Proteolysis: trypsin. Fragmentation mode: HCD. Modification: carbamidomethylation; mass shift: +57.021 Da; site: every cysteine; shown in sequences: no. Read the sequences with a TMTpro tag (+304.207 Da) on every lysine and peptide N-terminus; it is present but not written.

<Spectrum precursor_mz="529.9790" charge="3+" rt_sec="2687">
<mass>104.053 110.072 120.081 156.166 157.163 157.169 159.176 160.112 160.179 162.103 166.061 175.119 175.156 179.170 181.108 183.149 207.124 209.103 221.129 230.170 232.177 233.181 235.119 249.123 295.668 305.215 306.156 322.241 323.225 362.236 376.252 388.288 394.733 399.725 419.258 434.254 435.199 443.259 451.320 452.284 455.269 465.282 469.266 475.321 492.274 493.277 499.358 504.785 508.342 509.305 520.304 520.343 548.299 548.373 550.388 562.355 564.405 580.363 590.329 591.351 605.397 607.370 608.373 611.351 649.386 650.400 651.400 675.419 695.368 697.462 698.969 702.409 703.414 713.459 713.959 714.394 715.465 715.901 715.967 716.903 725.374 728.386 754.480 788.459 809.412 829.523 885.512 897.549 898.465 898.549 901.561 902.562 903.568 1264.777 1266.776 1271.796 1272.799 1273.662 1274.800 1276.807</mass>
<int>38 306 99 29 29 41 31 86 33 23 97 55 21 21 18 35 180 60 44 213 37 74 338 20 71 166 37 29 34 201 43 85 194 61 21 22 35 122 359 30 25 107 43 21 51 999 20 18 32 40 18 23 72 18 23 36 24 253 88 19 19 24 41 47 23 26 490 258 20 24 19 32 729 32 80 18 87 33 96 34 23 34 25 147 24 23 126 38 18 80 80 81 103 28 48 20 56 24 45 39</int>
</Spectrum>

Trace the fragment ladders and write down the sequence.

The neutral mass of the precursor (m/z 529.9790, 3+) is 1586.915 Da.

y ions in order from the C-terminus, measured from water plus a proton (19.018):
y1 451.320: +432.302 = K(+304.21)
y2 580.363: +129.043 = E
y3 651.400: +71.037 = A
y4 788.459: +137.059 = H
y5 885.512: +97.053 = P
End of the y ladder to MH+: 702.41 = a stretch of undetermined residues

b ions, from the N-terminus, starting at a proton (1.007):
b1 362.236: +361.229 = G with the terminal +304.21
b2 493.277: +131.041 = M
b3 590.329: +97.052 = P
b4 703.414: +113.085 = L/I

matched_peptide = GMPLPHAEK; calculated_mass = 1586.910 Da. The masses do not tell L from I, so that choice is not read from the ladders.

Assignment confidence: 99%
Peak labels: 493.277: b2, 703.414: b4, 651.400: y3, 451.320: y1, 235.119: PH internal, 110.072: immonium H, 675.419: a4, 580.363: y2, 362.236: b1, 394.733: y4^2, 207.124: PH-CO internal, 305.215: cleaved tag, 788.459: y4, 885.512: y5, 443.259: y5^2, 465.282: a2, 590.329: b3, 209.103: HA internal, 469.266: b6^2, 104.053: immonium M, 306.156: PHA internal, 562.355: y2-H2O, 435.199: PHAE internal, 434.254: y5-H2O^2, 504.785: b7^2, 181.108: HA-CO internal